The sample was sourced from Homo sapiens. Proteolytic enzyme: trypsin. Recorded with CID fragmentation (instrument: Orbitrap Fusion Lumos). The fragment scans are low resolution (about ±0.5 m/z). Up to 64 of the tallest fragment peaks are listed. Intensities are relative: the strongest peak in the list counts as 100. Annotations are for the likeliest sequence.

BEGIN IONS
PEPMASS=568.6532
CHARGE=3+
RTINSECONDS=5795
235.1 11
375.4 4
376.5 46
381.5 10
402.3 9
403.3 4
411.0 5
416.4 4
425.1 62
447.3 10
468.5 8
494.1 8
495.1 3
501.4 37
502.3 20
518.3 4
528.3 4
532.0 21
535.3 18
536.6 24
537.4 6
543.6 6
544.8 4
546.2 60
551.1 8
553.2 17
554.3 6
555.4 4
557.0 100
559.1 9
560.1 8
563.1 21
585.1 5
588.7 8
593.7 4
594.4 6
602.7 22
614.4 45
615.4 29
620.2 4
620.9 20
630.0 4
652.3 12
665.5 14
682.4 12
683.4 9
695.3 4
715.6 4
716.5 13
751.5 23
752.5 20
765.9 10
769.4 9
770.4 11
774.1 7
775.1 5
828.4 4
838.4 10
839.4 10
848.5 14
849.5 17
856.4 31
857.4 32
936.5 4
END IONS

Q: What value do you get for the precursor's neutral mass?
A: Multiplying (m/z − 1.00728) by 3 gives a neutral mass of 1702.938 Da.

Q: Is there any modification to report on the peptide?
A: Yes: a TMT 6/10/11-plex tag on the N-terminus.

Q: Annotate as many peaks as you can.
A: 402.3 (y3+); 501.4 (y4+); 614.4 (y5+); 751.5 (y6+); 376.5 (y6++); 848.5 (y7+); 425.1 (y7++); 535.3 (b3+); 682.4 (b4+); 769.4 (b5+); 856.4 (b6+); 546.2 (b8++); 838.4 (b6-H2O+); 468.5 (y8++ or b7-H2O++)

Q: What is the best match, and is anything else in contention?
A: (tmt)-TGFFSSPHLVQVR (confidence 0.99)

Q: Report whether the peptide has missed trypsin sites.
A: It has none.

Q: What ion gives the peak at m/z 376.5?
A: m/z: 376.5 | Ion: y6++ | Description: the last 6 residues (HLVQVR), charge 2+

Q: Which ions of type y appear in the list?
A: y3, y4, y5, y6 and y7.

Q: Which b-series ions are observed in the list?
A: b3, b4, b5, b6 and b8.